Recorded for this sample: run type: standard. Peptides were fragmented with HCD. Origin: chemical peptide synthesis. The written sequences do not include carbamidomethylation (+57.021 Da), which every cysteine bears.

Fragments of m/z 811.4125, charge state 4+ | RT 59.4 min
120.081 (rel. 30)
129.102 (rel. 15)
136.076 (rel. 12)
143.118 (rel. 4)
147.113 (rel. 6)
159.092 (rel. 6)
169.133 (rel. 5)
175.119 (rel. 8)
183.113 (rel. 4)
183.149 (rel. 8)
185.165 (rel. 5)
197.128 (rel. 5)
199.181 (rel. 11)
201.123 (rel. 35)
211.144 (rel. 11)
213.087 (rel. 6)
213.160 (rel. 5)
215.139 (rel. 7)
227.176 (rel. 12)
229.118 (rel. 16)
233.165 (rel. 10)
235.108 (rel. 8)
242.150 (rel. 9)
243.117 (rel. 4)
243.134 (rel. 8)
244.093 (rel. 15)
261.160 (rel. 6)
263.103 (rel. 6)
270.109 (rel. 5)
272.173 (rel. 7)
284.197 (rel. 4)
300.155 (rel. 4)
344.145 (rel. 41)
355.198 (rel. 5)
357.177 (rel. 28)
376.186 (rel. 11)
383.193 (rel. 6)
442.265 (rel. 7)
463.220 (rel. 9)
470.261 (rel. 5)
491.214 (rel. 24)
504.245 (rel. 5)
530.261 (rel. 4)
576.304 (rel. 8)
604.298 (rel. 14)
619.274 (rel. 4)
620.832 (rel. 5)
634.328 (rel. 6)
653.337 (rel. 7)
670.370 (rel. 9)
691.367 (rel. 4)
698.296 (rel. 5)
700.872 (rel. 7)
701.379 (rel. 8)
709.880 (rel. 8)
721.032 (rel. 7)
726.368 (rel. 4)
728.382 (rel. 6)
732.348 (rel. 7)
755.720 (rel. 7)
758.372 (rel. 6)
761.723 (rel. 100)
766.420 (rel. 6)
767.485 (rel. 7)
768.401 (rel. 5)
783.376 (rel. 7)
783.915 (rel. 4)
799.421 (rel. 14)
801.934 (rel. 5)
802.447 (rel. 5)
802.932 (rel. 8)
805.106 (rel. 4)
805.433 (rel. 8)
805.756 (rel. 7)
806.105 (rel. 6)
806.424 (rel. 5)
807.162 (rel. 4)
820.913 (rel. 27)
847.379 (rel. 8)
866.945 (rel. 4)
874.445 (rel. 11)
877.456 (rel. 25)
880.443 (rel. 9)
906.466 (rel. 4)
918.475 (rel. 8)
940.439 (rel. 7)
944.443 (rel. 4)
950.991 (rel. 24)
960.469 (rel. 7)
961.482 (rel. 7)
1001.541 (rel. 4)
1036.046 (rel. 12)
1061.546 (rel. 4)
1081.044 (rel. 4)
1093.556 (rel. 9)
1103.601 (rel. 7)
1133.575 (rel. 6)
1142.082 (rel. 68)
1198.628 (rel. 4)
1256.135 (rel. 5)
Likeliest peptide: DLDFLQDIPDGLFLDADVHNALCKTLQR
Probability correct: 99%
Theoretical neutral mass: 3241.6078 Da
Precursor error: +4.0 ppm
Neutral mass: 3241.621 Da
Identified fragments:
immonium F	120.081
y1+	175.119
int IP-CO	183.149
int TL-H2O	197.128
a2+	201.123
int IP	211.144
int PD	213.087
int TL	215.139
b2+	229.118
int FL-CO	233.165
int DF-CO	235.108
int LQ	242.150
int QD	244.093
int FL	261.160
int DF	263.103
int PDG	270.109
int LDA	300.155
b3+	344.145
int LQD	357.177
int LDF	376.186
int IPDG	383.193
a4+	463.220
int LQDI	470.261
b4+	491.214
int DFLQ	504.245
int PDGLF	530.261
a5+	576.304
b5+	604.298
y10++	620.832
y16+++	634.328
y11++	670.370
y20+++	761.723
y21+++	799.421
y6+	805.433
y14++	820.913
b7+	847.379
y15++	877.456
y23+++	880.443
y16++	950.991
b8+	960.469
y18++	1036.046
y19++	1093.556
y9+	1103.601
y20-NH3++	1133.575
y20++	1142.082
y21++	1198.628
y22++	1256.135